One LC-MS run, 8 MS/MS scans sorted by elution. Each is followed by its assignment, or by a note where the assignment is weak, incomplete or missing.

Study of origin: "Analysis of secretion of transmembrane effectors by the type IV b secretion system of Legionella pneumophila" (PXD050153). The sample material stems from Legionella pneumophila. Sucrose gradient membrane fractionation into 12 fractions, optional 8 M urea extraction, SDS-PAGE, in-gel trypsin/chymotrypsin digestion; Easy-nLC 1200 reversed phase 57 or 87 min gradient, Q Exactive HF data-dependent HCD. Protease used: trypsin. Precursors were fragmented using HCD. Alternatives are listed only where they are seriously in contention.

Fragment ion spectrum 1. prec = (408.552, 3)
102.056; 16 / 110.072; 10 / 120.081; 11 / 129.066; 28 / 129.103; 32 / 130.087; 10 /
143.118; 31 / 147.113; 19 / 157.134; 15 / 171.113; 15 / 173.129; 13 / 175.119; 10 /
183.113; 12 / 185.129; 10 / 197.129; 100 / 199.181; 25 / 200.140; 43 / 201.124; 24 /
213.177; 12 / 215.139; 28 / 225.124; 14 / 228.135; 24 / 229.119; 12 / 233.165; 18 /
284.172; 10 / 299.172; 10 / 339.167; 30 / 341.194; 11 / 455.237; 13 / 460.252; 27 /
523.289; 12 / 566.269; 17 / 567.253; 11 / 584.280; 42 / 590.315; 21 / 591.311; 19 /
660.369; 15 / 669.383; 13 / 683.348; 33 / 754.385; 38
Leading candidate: Q(deam)INLAVENGHK, 85% / QIN(deam)LAVENGHK, 15%
Positional isomers that this scan does not fully resolve.
Modifications: deamidation on Q1
Intensity explained: 42%
Backbone bonds with an ion: 7 of 10
Interpreted peaks for the first candidate:
102.056  a(1)+
110.072  imm H
129.103  y(1)-H2O+
130.087  y(1)-NH3+
147.113  y(1)+
215.139  a(2)+
225.124  b(2)-H2O+
284.172  y(2)+
299.172  int. NLA
339.167  b(3)-H2O+
341.194  y(3)+
455.237  y(4)+
523.289  b(5)-H2O+
566.269  y(5)-H2O+
567.253  y(5)-NH3+
584.280  y(5)+
683.348  y(6)+
754.385  y(7)+

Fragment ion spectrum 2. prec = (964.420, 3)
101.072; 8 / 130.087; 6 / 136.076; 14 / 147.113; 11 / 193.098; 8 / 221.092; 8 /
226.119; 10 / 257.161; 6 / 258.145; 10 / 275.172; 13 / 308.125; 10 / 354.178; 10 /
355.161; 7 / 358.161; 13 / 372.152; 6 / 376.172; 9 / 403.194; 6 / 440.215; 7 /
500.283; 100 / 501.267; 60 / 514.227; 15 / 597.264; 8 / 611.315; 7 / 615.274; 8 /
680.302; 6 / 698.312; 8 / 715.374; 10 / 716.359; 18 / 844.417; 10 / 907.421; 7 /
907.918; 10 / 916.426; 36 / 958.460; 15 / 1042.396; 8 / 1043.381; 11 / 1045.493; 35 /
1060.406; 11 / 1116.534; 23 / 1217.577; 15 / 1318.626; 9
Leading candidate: GYSYQENSMPSSGGQTTASNQSQPQ(deam)QK, 55% / GYSYQENSMPSSGGQTTASNQSQ(deam)PQQK, 30% / GYSYQENSMPSSGGQTTASNQ(deam)SQPQQK, 15%
Positional isomers that this scan does not fully resolve.
Species: Legionella pneumophila
Interpreted peaks for the first candidate:
101.072  imm Q
130.087  y(1)-NH3+
136.076  imm Y
147.113  y(1)+
193.098  a(2)+
221.092  b(2)+
226.119  int. QP
257.161  y(2)-H2O+
258.145  y(2)-NH3+
275.172  y(2)+
308.125  b(3)+
355.161  int. QPQ(deam)
372.152  int. QEN
501.267  y(4)+
514.227  int. PSSGGQ
716.359  y(6)+
844.417  y(7)+
907.421  y(18)-H2O++
907.918  y(18)-NH3++
916.426  y(18)++
958.460  y(8)+
1042.396  b(9)-H2O+
1043.381  b(9)-NH3+
1045.493  y(9)+
1060.406  b(9)+
1116.534  y(10)+
1217.577  y(11)+
1318.626  y(12)+

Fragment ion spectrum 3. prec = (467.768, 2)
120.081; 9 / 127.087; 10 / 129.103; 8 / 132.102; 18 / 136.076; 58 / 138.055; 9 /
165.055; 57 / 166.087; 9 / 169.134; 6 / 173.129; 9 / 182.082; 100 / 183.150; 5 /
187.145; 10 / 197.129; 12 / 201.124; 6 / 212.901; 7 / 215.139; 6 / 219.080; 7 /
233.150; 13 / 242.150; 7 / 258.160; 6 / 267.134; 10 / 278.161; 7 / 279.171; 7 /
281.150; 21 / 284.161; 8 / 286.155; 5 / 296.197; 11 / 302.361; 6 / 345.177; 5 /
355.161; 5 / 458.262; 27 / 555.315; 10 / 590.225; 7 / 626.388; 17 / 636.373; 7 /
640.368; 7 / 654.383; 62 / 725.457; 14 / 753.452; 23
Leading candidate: KTDLPVVY, 98%
Modifications: none
Intensity explained: 60%
Backbone bonds with an ion: 5 of 7
Interpreted peaks:
136.076  imm Y
169.134  int. PV-CO
182.082  y(1)+
197.129  int. PV
278.161  b(5)++
281.150  y(2)+
296.197  int. PVV
345.177  b(3)+
458.262  b(4)+
555.315  b(5)+
626.388  a(6)+
636.373  b(6)-H2O+
654.383  b(6)+
725.457  a(7)+
753.452  b(7)+

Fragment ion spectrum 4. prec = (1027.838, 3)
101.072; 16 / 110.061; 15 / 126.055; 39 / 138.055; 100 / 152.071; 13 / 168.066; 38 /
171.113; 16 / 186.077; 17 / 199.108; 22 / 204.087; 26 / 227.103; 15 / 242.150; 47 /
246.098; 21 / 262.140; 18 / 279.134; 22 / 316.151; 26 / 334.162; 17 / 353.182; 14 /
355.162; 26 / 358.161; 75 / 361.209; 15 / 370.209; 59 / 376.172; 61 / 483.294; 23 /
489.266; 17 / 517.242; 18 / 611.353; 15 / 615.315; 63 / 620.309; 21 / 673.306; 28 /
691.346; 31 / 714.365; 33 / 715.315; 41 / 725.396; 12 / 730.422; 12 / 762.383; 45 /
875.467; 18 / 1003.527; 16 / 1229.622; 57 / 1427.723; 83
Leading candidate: IQQLQNSQGQSNQAEPTPEQIAAMQVDK, 99%
Modifications: none
Intensity explained: 54%
Backbone bonds with an ion: 15 of 27
Interpreted peaks:
101.072  imm Q
171.113  int. PT-CO
199.108  int. PT
227.103  int. EP
242.150  b(2)+
262.140  y(2)+
353.182  b(3)-NH3+
355.162  int. PEQ
361.209  y(3)+
370.209  b(3)+
483.294  b(4)+
489.266  y(4)+
611.353  b(5)+
615.315  y(11)++
620.309  y(5)+
691.346  y(6)+
714.365  y(13)++
725.396  b(6)+
762.383  y(7)+
875.467  y(8)+
1003.527  y(9)+
1229.622  y(11)+
1427.723  y(13)+

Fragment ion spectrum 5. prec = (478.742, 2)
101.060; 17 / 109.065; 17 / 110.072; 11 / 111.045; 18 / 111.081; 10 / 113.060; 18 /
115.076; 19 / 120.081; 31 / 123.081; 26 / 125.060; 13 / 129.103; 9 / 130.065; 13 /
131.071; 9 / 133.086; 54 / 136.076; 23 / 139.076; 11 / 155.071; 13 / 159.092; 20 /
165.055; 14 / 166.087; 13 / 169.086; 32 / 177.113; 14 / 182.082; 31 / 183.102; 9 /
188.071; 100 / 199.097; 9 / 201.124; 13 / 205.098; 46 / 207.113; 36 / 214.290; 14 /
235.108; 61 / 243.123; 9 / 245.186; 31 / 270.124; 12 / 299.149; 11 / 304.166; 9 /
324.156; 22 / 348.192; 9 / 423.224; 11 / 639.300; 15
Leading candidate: TDLPPEVW, 50%
Interpreted peaks:
159.092  imm W
205.098  y(1)+
304.166  y(2)+

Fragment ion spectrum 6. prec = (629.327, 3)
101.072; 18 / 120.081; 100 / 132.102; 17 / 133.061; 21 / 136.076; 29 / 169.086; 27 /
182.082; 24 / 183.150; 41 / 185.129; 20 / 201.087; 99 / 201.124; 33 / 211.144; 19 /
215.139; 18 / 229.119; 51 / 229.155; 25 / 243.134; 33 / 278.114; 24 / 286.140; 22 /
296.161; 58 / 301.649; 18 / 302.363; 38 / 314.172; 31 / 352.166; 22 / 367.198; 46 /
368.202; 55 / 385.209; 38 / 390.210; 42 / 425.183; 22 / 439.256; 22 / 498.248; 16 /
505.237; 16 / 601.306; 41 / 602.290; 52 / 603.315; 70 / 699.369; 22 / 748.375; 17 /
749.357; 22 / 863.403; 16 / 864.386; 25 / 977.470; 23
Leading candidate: VEITGAQPILDFPN(deam)TGGR, 90%
Modifications: deamidation on N14
Intensity explained: 33%
Backbone bonds with an ion: 8 of 17
Species: Legionella pneumophila
Interpreted peaks:
101.072  imm Q
120.081  imm F
201.124  a(2)+
229.119  b(2)+
301.649  y(6)++
390.210  y(4)+
439.256  int. PILD
505.237  y(5)+
602.290  y(6)+
699.369  b(7)+
749.357  y(7)+
864.386  y(8)+
977.470  y(9)+

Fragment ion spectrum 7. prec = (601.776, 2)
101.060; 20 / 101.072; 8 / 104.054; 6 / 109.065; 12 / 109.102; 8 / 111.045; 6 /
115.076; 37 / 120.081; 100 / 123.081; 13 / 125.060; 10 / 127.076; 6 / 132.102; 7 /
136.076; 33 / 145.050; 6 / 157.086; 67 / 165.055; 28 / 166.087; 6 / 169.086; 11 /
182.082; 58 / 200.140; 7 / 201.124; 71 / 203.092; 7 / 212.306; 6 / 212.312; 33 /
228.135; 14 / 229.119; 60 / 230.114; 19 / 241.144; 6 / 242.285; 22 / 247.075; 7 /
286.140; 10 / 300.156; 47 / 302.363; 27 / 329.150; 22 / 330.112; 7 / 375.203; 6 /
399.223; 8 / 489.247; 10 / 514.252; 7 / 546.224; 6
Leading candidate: DLAVDMTQFY, 99%
Modifications: none
Intensity explained: 54%
Backbone bonds with an ion: 6 of 9
Interpreted peaks:
101.072  imm Q
104.054  imm M
120.081  imm F
136.076  imm Y
182.082  y(1)+
201.124  a(2)+
229.119  b(2)+
230.114  int. TQ
247.075  int. DM
286.140  int. AVD
300.156  b(3)+
329.150  y(2)+
399.223  b(4)+
514.252  b(5)+

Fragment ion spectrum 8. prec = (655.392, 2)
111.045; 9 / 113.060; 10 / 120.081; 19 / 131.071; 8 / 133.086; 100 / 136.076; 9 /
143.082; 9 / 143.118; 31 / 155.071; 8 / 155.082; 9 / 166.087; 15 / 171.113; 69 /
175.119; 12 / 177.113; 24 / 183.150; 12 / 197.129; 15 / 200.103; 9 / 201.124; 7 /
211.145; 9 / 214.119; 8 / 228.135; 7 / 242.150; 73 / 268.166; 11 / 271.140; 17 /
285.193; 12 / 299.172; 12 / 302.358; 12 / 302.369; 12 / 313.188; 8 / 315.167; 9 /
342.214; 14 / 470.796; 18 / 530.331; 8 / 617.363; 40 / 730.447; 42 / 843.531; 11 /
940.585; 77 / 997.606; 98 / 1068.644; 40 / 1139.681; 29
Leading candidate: VAAAGPLLSLLER, 45% / VAAAGPILSLLER, 45%
These differ only by I and L, which have the same mass.
Interpreted peaks for the first candidate:
143.082  int. AA
143.118  a(2)+
155.082  int. GP
171.113  b(2)+
175.119  y(1)+
183.150  int. PL-CO
200.103  int. AAG
201.124  int. LS
211.145  int. PL
214.119  int. AAA
242.150  b(3)+
268.166  int. GPL
271.140  int. AAAG
285.193  a(4)+
313.188  b(4)+
470.796  y(8)++
530.331  y(4)+
617.363  y(5)+
730.447  y(6)+
843.531  y(7)+
940.585  y(8)+
997.606  y(9)+
1068.644  y(10)+
1139.681  y(11)+